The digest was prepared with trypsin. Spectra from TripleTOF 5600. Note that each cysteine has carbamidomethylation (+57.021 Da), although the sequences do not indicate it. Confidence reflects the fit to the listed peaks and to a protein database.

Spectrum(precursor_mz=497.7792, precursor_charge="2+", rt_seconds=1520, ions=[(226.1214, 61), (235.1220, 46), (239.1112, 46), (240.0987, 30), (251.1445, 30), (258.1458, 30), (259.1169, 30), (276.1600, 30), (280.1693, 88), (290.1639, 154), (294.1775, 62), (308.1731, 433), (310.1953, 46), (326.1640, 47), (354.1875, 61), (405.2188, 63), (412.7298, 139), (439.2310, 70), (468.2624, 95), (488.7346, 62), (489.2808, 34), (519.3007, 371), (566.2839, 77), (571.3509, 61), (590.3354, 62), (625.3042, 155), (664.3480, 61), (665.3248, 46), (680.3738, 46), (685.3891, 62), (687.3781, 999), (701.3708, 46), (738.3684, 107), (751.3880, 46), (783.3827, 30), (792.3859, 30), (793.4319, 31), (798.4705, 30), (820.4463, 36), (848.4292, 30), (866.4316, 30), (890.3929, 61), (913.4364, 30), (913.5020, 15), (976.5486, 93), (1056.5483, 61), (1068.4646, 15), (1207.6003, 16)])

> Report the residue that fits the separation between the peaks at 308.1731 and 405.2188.
The spacing of 97.0457 matches proline (P), whose residue mass is 97.0528.

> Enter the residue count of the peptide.
Peptide length = 9 residues.

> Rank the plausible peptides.
IGHPAPQFK
Confidence in the match: 0.99

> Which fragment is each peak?
290.1639 is b3-H2O, 294.1775 is y2, 308.1731 is b3, 405.2188 is b4, 412.7298 is y7^2, 519.3007 is y4, 590.3354 is y5, 687.3781 is y6, 701.3708 is b7, 820.4463 is a8, 848.4292 is b8

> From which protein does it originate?
Peroxiredoxin-2 (GSONMT00005272001, A0A060YDT1), residues 8 to 16.

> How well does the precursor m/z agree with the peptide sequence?
Using the theoretical m/z of 497.7771, one obtains an error of +4.3 ppm.